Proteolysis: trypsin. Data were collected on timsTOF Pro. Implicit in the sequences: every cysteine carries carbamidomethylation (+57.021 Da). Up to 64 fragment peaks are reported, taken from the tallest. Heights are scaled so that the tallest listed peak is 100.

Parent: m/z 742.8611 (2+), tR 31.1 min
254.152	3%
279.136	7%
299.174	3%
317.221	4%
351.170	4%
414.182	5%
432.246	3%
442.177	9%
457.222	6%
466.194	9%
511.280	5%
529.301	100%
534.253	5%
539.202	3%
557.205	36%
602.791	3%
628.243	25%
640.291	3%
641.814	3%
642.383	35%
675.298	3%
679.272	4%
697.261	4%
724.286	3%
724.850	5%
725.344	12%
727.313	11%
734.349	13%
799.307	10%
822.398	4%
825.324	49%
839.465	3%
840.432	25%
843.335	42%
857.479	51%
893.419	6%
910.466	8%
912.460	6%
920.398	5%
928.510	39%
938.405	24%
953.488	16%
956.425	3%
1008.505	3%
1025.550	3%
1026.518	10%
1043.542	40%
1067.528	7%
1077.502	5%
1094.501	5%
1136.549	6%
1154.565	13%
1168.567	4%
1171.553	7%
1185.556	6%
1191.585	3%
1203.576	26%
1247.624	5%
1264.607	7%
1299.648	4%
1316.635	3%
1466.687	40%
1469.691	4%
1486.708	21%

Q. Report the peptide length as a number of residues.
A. 14 amino acid residues.

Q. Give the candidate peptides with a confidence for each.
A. (-17.03)-QGLCDANTLPDGIK (confident)

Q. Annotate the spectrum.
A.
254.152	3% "a(3)"
279.136	7% "?"
299.174	3% "?"
317.221	4% "y(3)"
351.170	4% "?"
414.182	5% "a(4)"
432.246	3% "y(4)"
442.177	9% "b(4)"
457.222	6% "?"
466.194	9% "?"
511.280	5% "?"
529.301	100% "y(5)"
534.253	5% "?"
539.202	3% "b(5)-H2O"
557.205	36% "b(5)"
602.791	3% "?"
628.243	25% "b(6)"
640.291	3% "?"
641.814	3% "?"
642.383	35% "y(6)"
675.298	3% "?"
679.272	4% "?"
697.261	4% "?"
724.286	3% "?"
724.850	5% "?"
725.344	12% "?"
727.313	11% "?"
734.349	13% "precursor-NH3++"
799.307	10% "?"
822.398	4% "?"
825.324	49% "b(8)-H2O"
839.465	3% "y(8)-H2O"
840.432	25% "?"
843.335	42% "b(8)"
857.479	51% "y(8)"
893.419	6% "?"
910.466	8% "?"
912.460	6% "?"
920.398	5% "?"
928.510	39% "y(9)"
938.405	24% "b(9)-H2O"
953.488	16% "?"
956.425	3% "b(9)"
1008.505	3% "?"
1025.550	3% "?"
1026.518	10% "y(10)-NH3"
1043.542	40% "y(10)"
1067.528	7% "?"
1077.502	5% "?"
1094.501	5% "?"
1136.549	6% "?"
1154.565	13% "?"
1168.567	4% "?"
1171.553	7% "?"
1185.556	6% "y(11)-H2O"
1191.585	3% "?"
1203.576	26% "y(11)"
1247.624	5% "?"
1264.607	7% "?"
1299.648	4% "y(12)-NH3"
1316.635	3% "?"
1466.687	40% "?"
1469.691	4% "?"
1486.708	21% "?"

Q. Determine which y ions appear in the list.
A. y3, y4, y5, y6, y8, y9, y10 and y11.

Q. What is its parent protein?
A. Secreted protein (L917_01272, W2M053), residues 220 to 233; it is shared, with other genes numbering 4.

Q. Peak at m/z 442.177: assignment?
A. Identity of m/z 442.177: b(4) - the first 4 residues (QGLC), charge 1+.

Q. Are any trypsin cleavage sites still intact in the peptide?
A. None were missed.